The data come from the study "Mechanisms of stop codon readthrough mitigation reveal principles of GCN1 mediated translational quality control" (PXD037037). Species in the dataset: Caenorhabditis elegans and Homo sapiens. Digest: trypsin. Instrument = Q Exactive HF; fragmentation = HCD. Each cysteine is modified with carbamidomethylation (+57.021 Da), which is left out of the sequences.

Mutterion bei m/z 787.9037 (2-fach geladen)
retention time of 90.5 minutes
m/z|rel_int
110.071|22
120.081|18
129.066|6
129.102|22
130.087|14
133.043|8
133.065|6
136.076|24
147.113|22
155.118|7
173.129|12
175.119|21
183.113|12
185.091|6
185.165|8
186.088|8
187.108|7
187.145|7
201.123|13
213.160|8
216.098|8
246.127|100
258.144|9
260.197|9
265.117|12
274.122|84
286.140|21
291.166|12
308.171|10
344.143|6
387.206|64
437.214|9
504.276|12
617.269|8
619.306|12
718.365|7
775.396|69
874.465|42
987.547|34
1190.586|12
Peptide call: ADVVSTDEQLEQLK
Confidence: strong
Formula: C66H111N17O27
Monoisotopic mass: 1573.7835 Da
Intensity explained: 14%
Backbone bonds with an ion: 4 of 13
Protein match: Mitogen-activated protein kinase kinase kinase mlk-1 (mlk-1, A0A0K3AV08)
Protein positions: 204-217
Taxon: Caenorhabditis elegans
Neutral mass: 1573.793 Da
Interpreted peaks:
| m/z | ion |
|---|---|
| 129.10 | y(1)-H2O |
| 130.09 | y(1)-NH3 |
| 147.11 | y(1) |
| 258.14 | a(3) |
| 260.20 | y(2) |
| 286.14 | b(3) |
| 1190.59 | y(10) |